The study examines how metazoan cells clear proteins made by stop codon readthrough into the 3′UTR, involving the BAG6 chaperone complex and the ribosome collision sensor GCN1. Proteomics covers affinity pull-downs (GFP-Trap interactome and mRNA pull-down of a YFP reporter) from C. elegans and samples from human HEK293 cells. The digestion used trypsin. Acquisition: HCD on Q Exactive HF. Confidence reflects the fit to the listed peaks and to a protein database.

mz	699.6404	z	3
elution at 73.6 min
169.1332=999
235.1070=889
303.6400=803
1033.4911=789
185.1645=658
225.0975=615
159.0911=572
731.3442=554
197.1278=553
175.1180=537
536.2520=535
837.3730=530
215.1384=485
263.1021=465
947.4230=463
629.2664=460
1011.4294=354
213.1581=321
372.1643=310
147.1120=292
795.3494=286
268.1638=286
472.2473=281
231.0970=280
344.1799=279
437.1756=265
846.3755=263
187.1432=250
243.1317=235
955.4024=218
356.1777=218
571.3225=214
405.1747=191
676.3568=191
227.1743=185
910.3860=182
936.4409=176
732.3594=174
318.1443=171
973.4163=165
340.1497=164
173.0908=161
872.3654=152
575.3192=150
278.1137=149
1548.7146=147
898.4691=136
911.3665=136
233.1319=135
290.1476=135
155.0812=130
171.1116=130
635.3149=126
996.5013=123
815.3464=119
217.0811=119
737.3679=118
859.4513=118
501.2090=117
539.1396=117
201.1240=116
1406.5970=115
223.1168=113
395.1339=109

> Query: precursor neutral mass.
2095.899 Da, i.e. (m/z − 1.00728) × 3.

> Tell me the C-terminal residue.
It is aspartate (D).

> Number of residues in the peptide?
The peptide has 17 residues.

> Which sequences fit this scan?
SHFEQWGTLTDC(+57.02)VVM(+15.99)RD
Probability correct: 99%

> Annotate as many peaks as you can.
290.1476 [y2], 437.1756 [y3], 536.2520 [y4], 635.3149 [y5], 795.3494 [y6], 910.3860 [y7], 1011.4294 [y8], 225.0975 [b2], 372.1643 [b3], 501.2090 [b4], 629.2664 [b5], 815.3464 [b6], 872.3654 [b7], 973.4163 [b8], 472.2473 [y4-CH4SO], 571.3225 [y5-CH4SO], 846.3755 [y7-CH4SO], 947.4230 [y8-CH4SO], 955.4024 [b8-H2O], 405.1747 [internal-FEQ], 159.0911 [W immonium]

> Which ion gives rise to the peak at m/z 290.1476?
Peak at m/z 290.1476, assigned y2: the last 2 residues (RD), charge 1+.

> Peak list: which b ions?
b2, b3, b4, b5, b6, b7 and b8.